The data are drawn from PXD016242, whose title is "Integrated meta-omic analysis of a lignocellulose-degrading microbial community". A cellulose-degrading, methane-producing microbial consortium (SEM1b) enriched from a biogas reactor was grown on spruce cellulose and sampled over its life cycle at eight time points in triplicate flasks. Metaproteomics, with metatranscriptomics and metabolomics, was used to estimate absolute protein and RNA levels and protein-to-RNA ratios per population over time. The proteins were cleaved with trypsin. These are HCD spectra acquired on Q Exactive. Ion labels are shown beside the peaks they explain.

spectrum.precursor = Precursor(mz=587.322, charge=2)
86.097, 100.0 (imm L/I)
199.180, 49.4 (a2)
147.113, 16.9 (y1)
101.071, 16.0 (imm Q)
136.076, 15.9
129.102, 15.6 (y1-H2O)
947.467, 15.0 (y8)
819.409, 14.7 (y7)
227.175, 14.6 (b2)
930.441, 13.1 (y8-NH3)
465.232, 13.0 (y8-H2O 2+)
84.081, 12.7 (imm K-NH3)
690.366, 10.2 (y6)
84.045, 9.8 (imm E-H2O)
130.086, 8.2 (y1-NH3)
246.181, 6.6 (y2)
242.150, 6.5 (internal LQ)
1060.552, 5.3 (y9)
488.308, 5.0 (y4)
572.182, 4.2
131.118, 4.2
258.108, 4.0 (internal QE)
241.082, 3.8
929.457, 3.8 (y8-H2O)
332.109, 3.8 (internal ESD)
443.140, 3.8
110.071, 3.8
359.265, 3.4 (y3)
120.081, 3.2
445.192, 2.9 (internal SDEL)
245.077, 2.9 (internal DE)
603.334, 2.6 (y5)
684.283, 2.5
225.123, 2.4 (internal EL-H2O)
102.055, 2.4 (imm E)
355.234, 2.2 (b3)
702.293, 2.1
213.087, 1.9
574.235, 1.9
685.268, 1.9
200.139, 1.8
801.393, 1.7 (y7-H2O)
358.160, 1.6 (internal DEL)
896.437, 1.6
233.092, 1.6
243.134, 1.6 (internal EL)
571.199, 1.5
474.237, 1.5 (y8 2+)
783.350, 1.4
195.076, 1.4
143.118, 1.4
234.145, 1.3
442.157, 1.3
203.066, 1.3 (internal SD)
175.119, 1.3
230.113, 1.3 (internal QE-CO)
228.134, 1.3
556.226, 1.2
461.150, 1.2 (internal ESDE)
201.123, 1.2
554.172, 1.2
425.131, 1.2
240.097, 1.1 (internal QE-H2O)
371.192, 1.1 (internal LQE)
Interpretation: ILQESDELVK
Match confidence: very strong
Competing matches: nothing close
Modifications: none; Formula: C51H88N12O19; Monoisotopic mass: 1172.6289 Da; Matched intensity: 84%; Bonds covered: 9 of 9; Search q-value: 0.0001; Neutral mass: 1172.629 Da